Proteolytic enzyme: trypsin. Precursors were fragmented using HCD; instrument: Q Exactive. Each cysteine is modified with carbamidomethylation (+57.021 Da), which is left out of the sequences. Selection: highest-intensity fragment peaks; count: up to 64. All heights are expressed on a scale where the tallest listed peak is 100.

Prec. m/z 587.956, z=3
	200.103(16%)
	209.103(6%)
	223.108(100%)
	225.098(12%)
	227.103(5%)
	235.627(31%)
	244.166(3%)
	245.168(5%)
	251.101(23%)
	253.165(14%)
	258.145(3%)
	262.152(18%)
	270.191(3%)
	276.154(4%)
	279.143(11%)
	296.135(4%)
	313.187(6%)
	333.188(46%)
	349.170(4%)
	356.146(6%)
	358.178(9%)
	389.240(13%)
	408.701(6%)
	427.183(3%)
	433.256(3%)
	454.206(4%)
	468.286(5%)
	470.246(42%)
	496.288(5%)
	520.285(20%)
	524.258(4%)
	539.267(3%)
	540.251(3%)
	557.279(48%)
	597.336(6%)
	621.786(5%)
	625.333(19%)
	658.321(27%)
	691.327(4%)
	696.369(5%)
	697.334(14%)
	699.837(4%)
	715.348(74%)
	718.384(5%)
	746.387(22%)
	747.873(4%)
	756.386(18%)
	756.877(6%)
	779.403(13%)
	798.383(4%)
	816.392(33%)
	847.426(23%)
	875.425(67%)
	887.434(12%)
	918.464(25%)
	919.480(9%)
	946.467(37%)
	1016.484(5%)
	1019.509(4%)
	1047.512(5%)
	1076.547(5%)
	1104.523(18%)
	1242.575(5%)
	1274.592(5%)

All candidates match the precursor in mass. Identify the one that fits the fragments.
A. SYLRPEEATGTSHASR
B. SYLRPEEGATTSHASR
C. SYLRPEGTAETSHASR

A (SYLRPEEATGTSHASR).

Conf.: high, 99%
Marked peaks:
mz,ion
262.152,y2
333.188,y3
470.246,y4
235.627,y4++
557.279,y5
279.143,y5++
658.321,y6
715.348,y7
358.178,y7++
816.392,y8
408.701,y8++
887.434,y9
1016.484,y10
1242.575,y12
621.786,y12++
699.837,y13++
756.386,y14++
251.101,b2
520.285,b4
746.387,b6
875.425,b7
946.467,b8
1047.512,b9
524.258,b9++
1104.523,b10
539.267,y5-H2O
540.251,y5-NH3
697.334,y7-H2O
349.170,y7-H2O++
798.383,y8-H2O
691.327,y13-NH3++
747.873,y14-NH3++
1274.592,b12-H2O
223.108,a2
718.384,a6
847.426,a7
918.464,a8
1019.509,a9
209.103,internal HA
225.098,internal SH
227.103,internal PE
270.191,internal LR
296.135,internal SHA
356.146,internal PEE
427.183,internal PEEA
433.256,internal YLR
496.288,internal LRPE